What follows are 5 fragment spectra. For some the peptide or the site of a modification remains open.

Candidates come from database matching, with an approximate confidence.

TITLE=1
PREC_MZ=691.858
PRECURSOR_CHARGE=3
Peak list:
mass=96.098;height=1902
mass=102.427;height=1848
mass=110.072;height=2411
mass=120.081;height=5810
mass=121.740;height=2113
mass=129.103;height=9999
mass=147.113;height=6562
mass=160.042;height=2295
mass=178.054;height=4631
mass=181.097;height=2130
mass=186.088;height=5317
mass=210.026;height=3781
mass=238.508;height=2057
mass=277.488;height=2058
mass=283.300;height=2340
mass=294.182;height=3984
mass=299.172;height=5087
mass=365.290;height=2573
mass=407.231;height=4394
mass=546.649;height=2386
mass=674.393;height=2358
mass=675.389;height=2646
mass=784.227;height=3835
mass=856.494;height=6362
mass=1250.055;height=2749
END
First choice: not identified

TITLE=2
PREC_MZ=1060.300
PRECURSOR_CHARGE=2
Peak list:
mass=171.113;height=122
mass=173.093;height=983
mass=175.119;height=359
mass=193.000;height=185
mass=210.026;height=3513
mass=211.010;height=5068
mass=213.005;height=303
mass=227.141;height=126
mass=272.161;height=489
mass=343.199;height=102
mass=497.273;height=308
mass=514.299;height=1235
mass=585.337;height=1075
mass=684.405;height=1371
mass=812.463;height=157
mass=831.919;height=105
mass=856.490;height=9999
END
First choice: no peptide assigned

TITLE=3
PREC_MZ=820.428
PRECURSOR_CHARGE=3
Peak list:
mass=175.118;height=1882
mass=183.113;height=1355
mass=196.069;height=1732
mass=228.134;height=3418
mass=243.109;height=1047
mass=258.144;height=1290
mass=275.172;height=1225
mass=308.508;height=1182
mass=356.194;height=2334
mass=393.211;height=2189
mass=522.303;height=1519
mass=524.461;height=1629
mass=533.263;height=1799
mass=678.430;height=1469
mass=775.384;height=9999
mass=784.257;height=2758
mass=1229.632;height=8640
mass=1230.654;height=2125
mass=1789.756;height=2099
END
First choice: no reliable match

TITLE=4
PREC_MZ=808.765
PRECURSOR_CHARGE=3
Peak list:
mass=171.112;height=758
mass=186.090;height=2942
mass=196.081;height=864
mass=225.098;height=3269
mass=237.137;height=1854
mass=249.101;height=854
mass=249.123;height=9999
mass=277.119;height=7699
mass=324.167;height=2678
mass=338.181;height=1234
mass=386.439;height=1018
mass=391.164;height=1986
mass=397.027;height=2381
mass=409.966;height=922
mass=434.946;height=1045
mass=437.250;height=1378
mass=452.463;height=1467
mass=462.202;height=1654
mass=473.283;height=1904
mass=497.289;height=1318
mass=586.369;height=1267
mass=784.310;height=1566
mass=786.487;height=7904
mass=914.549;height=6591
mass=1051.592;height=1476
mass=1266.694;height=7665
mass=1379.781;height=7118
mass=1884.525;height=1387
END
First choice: no peptide assigned

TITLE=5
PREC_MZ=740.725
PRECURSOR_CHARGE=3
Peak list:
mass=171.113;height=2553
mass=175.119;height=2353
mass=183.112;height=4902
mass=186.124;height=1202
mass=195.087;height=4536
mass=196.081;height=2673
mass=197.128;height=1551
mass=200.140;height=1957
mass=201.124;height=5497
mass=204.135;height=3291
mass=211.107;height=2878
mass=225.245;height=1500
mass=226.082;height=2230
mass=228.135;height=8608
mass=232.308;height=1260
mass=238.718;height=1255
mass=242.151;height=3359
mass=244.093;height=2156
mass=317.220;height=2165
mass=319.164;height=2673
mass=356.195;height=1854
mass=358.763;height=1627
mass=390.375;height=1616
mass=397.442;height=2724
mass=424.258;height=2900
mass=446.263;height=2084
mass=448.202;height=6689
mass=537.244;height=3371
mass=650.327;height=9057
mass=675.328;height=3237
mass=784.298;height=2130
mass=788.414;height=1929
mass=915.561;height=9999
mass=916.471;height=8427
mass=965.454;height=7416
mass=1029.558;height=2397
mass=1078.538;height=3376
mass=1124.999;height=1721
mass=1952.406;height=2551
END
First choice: not identified

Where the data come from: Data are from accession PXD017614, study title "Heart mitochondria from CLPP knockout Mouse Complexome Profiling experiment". Source species: Mus musculus. Proteolysis was carried out with trypsin. Instrument = Q Exactive. Note that fragments of known charge are reported as if singly charged.